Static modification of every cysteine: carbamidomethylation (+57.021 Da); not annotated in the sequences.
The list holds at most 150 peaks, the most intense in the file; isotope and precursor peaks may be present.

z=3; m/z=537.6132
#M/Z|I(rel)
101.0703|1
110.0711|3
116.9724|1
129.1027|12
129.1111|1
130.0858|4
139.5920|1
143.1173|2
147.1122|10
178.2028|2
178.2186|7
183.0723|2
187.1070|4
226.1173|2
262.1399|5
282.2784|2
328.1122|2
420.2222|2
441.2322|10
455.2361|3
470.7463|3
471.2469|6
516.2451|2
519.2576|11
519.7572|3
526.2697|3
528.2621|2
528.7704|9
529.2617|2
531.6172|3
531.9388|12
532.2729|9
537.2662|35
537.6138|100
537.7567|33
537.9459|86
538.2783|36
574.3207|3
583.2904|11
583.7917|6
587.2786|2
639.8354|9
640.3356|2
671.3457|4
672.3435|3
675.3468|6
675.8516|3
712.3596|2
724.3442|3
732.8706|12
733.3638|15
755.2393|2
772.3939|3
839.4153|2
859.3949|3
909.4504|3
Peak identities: y1 +K at 147.1122, y2 +D at 262.1399, y5 +QLA at 574.3207, y7^2+ +HQ at 420.2222, y8^2+ +T at 470.7463, b6 at 671.3457, b7 +T at 772.3939, b8 +H at 909.4504, b8^2+ at 455.2361, b9^2+ +Q at 519.2576, b10^2+ +Q at 583.2904, b11^2+ +L at 639.8354, b12^2+ +A at 675.3468, b13^2+ +D at 732.8706, y1-18 at 129.1027, y1-17 at 130.0858, y9-18^2+ at 526.2697, y12-17^2+ at 712.3596, b13-17^2+ at 724.3442, a2 at 143.1173, parent-18^3+ at 531.6172, parent-17^3+ at 531.9388, parent^3+ at 537.6138, Imm-Q at 101.0703, Imm-H at 110.0711, Imm-R at 129.1111, b9^2+ M+1 at 519.7572, parent-17^3+ M+1 at 532.2729, parent^3+ M+1 at 537.9459, parent^3+ M+2 at 538.2783, b10^2+ M+1 at 583.7917, b11^2+ M+1 at 640.3356, b6 M+1 at 672.3435, b12^2+ M+1 at 675.8516, b13^2+ M+1 at 733.3638
Ranked matches:
#1 GLSRQETHQQLADK | 0.99
Modified residues: none
Molecular formula: C66H111N23O24
Monoisotopic mass: 1609.8172 Da
Share of listed intensity explained: 75%
Cleavages seen: 8 of 13
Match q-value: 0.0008
Order not fixed by the main ion series: G1-E6

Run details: Recorded for this sample: run type: standard; material: synthetic tryptic peptide pool. The instrument was Orbitrap Fusion ETD, and the fragmentation method was HCD. Source: synthetic peptides.